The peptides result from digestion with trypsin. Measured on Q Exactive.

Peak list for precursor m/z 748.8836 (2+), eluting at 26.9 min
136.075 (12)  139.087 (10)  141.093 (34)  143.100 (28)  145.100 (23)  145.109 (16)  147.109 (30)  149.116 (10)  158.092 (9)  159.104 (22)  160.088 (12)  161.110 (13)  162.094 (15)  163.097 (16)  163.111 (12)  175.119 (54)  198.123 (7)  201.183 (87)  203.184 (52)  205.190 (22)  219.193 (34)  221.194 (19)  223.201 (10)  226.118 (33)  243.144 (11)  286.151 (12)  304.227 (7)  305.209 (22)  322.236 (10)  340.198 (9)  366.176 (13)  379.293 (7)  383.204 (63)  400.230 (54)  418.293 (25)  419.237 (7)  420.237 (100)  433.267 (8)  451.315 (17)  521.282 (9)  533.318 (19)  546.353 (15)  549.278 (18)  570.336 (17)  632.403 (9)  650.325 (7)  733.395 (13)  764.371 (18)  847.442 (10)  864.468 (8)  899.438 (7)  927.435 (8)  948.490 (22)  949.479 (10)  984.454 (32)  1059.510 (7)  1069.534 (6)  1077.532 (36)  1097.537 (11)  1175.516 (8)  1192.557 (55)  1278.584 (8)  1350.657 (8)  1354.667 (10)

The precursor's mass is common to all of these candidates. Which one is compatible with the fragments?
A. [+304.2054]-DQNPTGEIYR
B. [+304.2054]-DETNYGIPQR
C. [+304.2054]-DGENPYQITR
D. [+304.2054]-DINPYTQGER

Answer: B ([+304.2054]-DETNYGIPQR). Matched ions (b and y): 4 for A, 14 for B, 3 for C and 4 for D.

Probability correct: 99%
Fragment assignments: y1 at 175.119; y3 at 400.230; y5 at 570.336; y6 at 733.395; y7 at 847.442; y8 at 948.490; y9 at 1077.532; b1 at 420.237; b2 at 549.278; b3 at 650.325; b4 at 764.371; b5 at 927.435; b6 at 984.454; b7 at 1097.537; y1-NH3 at 158.092; y2-NH3 at 286.151; y3-NH3 at 383.204; y9-H2O at 1059.510; a2 at 521.282; a5 at 899.438; imm(Y) at 136.075